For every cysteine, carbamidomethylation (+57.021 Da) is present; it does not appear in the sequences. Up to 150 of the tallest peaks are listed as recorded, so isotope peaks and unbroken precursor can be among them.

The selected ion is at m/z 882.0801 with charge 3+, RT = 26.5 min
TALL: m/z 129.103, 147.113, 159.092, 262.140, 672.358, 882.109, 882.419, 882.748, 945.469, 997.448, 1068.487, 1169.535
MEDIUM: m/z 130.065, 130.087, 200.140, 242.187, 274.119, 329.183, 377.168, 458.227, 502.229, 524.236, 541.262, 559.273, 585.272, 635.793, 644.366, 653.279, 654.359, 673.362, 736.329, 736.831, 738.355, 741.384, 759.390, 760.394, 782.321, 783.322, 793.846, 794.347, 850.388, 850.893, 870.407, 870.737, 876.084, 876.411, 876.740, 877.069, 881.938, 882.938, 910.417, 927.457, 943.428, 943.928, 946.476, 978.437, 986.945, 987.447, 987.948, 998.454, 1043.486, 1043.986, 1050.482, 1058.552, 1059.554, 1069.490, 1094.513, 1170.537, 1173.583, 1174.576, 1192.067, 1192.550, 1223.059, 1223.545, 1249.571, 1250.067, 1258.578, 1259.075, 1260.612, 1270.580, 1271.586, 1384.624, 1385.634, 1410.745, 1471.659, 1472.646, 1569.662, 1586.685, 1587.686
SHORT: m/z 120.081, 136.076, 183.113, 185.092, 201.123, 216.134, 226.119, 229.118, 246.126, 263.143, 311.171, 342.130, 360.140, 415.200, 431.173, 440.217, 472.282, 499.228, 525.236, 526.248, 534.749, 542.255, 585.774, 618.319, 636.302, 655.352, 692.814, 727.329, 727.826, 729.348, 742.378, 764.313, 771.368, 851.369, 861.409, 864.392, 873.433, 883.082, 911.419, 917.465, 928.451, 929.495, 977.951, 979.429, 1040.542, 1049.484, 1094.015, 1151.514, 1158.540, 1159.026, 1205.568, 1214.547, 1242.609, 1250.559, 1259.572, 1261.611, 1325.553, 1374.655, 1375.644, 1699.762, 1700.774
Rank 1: KAEETISWLDSNTTASKEEFDDK 99%
Calculated monoisotopic mass: 2643.2188 Da; Mass error: -0.1 ppm; Share of listed intensity explained: 74%; Bonds covered: 22 of 22; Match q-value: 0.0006; Species: Saccharomyces cerevisiae
Annotation: [(120.081, "immonium F"), (129.103, "y(1)-H2O"), (130.087, "y(1)-NH3"), (147.113, "y(1)"), (159.092, "immonium W"), (183.113, "b(2)-NH3"), (200.140, "b(2)"), (201.123, "internal-IS"), (216.134, "internal-SK"), (229.118, "internal-LD"), (246.126, "internal-SW-CO"), (262.140, "y(2)"), (263.143, "y(2) isotope"), (274.119, "internal-SW"), (311.171, "b(3)-H2O"), (329.183, "b(3)"), (360.140, "y(3)-NH3"), (377.168, "y(3)"), (415.200, "internal-WLD"), (440.217, "b(4)-H2O"), (458.227, "b(4)"), (499.228, "y(8) 2+"), (502.229, "internal-SWLD"), (524.236, "y(4)"), (525.236, "y(4) isotope"), (534.749, "y(9) 2+"), (541.262, "b(5)-H2O"), (559.273, "b(5)"), (585.272, "y(10) 2+"), (585.774, "y(10) 2+ isotope"), (635.793, "y(11) 2+"), (644.366, "a(6)"), (653.279, "y(5)"), (672.358, "b(6)"), (673.362, "b(6) isotope"), (692.814, "y(12) 2+"), (727.329, "y(13)-H2O 2+"), (727.826, "y(13)-NH3 2+"), (729.348, "b(13)-H2O 2+"), (736.329, "y(13) 2+"), (736.831, "y(13) 2+ isotope"), (738.355, "b(13) 2+"), (741.384, "b(7)-H2O"), (759.390, "b(7)"), (760.394, "b(7) isotope"), (764.313, "y(6)-H2O"), (782.321, "y(6)"), (783.322, "y(6) isotope"), (793.846, "y(14) 2+"), (794.347, "y(14) 2+ isotope"), (850.388, "y(15) 2+"), (850.893, "y(15) 2+ isotope"), (876.084, "prec-H2O 3+"), (876.411, "prec-NH3 3+"), (876.740, "prec-NH3 3+ isotope"), (877.069, "prec-NH3 3+ 2nd isotope"), (910.417, "y(7)"), (911.419, "y(7) isotope"), (927.457, "b(8)-H2O"), (943.428, "y(16) 2+"), (943.928, "y(16) 2+ isotope"), (945.469, "b(8)"), (946.476, "b(8) isotope"), (978.437, "y(17)-NH3 2+"), (986.945, "y(17) 2+"), (987.447, "y(17) 2+ isotope"), (987.948, "y(17) 2+ 2nd isotope"), (997.448, "y(8)"), (998.454, "y(8) isotope"), (1040.542, "b(9)-H2O"), (1043.486, "y(18) 2+"), (1043.986, "y(18) 2+ isotope"), (1050.482, "y(9)-H2O"), (1058.552, "b(9)"), (1059.554, "b(9) isotope"), (1068.487, "y(9)"), (1069.490, "y(9) isotope"), (1094.015, "y(19) 2+"), (1094.513, "y(19) 2+ isotope"), (1151.514, "y(10)-H2O"), (1158.540, "y(20) 2+"), (1169.535, "y(10)"), (1170.537, "y(10) isotope"), (1173.583, "b(10)"), (1174.576, "b(10) isotope"), (1214.547, "y(21)-NH3 2+"), (1223.059, "y(21) 2+"), (1242.609, "b(11)-H2O"), (1249.571, "b(22) 2+"), (1250.067, "b(22) 2+ isotope"), (1250.559, "b(22) 2+ 2nd isotope"), (1258.578, "y(22) 2+"), (1259.075, "y(22) 2+ isotope"), (1259.572, "y(22) 2+ 2nd isotope"), (1260.612, "b(11)"), (1261.611, "b(11) isotope"), (1270.580, "y(11)"), (1271.586, "y(11) isotope"), (1374.655, "b(12)"), (1384.624, "y(12)"), (1385.634, "y(12) isotope"), (1471.659, "y(13)"), (1569.662, "y(14)-NH3"), (1586.685, "y(14)"), (1587.686, "y(14) isotope"), (1699.762, "y(15)"), (1700.774, "y(15) isotope")]

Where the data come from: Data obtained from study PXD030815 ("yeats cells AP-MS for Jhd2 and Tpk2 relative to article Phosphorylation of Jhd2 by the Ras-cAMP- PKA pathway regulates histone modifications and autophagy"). The sample analysed here came from Saccharomyces cerevisiae. The sample: material: affinity-purified protein complexes from cell lysate; medium: YPD rich medium; time: grown to OD600 1.0; extract: anti-FLAG or IgG bead affinity purification, on-bead trypsin digest. Proteins were proteolysed with trypsin. Setup: Q Exactive HF, HCD.